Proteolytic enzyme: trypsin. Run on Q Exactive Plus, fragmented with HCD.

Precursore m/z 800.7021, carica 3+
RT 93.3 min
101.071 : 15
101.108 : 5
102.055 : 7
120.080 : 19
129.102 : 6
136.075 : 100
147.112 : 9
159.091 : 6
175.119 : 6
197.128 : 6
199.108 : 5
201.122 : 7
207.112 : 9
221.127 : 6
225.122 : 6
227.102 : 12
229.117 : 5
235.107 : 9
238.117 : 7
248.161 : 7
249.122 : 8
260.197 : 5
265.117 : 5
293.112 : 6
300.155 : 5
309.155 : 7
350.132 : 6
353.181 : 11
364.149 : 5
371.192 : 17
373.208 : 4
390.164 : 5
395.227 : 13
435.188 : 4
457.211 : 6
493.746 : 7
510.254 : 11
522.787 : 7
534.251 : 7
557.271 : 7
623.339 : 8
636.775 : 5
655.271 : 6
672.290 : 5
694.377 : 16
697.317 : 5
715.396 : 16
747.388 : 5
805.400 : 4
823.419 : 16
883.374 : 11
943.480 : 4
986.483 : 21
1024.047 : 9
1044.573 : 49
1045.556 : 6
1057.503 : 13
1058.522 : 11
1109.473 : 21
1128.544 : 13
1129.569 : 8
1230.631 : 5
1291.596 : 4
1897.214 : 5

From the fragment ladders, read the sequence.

A neutral mass of 2399.084 Da follows from the precursor at m/z 800.7021 with charge 3+.

y-ion ladder, read starting at the C-terminus, from H2O plus a proton (19.018):
y1 147.112: +128.094 = K
y2 248.161: +101.049 = T
y3 395.227: +147.066 = F
y4 510.254: +115.027 = D
y5 623.339: +113.085 = L/I
y6 694.377: +71.038 = A
y7 823.419: +129.042 = E
y8 986.483: +163.064 = Y
y9 1057.503: +71.020 = A
y10 1128.544: +71.041 = A
y11 1291.596: +163.052 = Y
The gap from the last y ion to the whole peptide (MH+) is 1108.50, which corresponds to an open gap

Series: b; read from: N-terminus; start: a proton (1.007):
b2 249.122: +248.115 = a gap that may be F + T (this step gives no order)
b ion 435.188: +186.066 = a gap that may be W, or A + D, or E + G (this step gives no order)
b ion 534.251: +99.063 = V
b ion 697.317: +163.066 = Y
b ion 883.374: +186.057 = a gap that may be A + D, or E + G (this step gives no order)
b ion 1109.473: +226.099 = a gap that may be E + P (this step gives no order)

So far the sequence reads [248.115][186.066]VY[186.057][226.099]YAAYEALDFTK, with masses in place of the unread parts. Leu and Ile weigh the same, so both are written L.

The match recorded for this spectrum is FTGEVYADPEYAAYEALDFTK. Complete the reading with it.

Gap 248.115 -> FT (248.116)
Gap 186.066 -> GE (186.064)
Gap 186.057 -> AD (186.064)
Gap 226.099 -> PE (226.095)
The whole peptide comes to 2399.085 Da, against 2399.084 measured.

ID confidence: confident, 99%
Labelled peaks:
* 136.08 = imm. Y
* 1109.47 = b10+
* 986.48 = y8+
* 120.08 = imm. F
* 694.38 = y6+
* 823.42 = y7+
* 395.23 = y3+
* 1128.54 = y10+
* 1057.50 = y9+
* 227.10 = int(PE)
* 510.25 = y4+
* 883.37 = b8+
* 235.11 = int(YA)
* 147.11 = y1+
* 207.11 = int(YA-CO)
* 249.12 = b2+
* 623.34 = y5+
* 248.16 = y2+
* 534.25 = b5+
* 102.06 = imm. E
* 201.12 = int(EV-CO)
* 493.75 = y8++
* 129.10 = y1-H2O+
* 221.13 = a2+
* 350.13 = int(YAD)
* 293.11 = int(EY)
* 390.16 = int(PEY)
* 300.16 = int(ALD)
* 697.32 = b6+
* 265.12 = int(EY-CO)
* 199.11 = int(PE-CO)
* 229.12 = int(EV)
* 364.15 = int(EYA)
* 101.11 = imm. K
* 1291.60 = y11+
* 805.40 = y7-H2O+
* 435.19 = b4+